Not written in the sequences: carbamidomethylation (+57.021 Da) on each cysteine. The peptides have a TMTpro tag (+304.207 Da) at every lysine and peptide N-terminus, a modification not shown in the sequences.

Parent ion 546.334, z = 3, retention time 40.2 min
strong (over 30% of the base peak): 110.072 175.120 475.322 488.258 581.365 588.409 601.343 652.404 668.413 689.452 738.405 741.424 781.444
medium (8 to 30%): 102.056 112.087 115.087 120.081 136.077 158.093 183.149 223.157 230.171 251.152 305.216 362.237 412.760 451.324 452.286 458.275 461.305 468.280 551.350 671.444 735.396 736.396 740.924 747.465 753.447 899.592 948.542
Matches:
- GLLTPLHLAAGNR (secure, 99%)
Mods: only the fixed ones | Elemental formula: C67[13C]7H126N20[15N]2O19 | Intensity explained: 51% | Species: Mus musculus | Measured neutral mass: 1635.980 Da | Order not fixed by the main ion series: P5-L6, A9-N12
Labelled peaks:
110.072 imm H
112.087 imm R-NH3
158.093 y1-NH3
175.120 y1
223.157 internal LH-CO
251.152 internal LH
305.216 whole tag
362.237 b1
475.322 b2
488.258 y5
588.409 b3
601.343 y6
671.444 b4-H2O
689.452 b4
738.405 y7
899.592 b6
948.542 y9

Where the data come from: The biological source of the sample is Mus musculus. Sample details: material: medial prefrontal cortex. Protease used: trypsin. MS instrument: Orbitrap Fusion Lumos.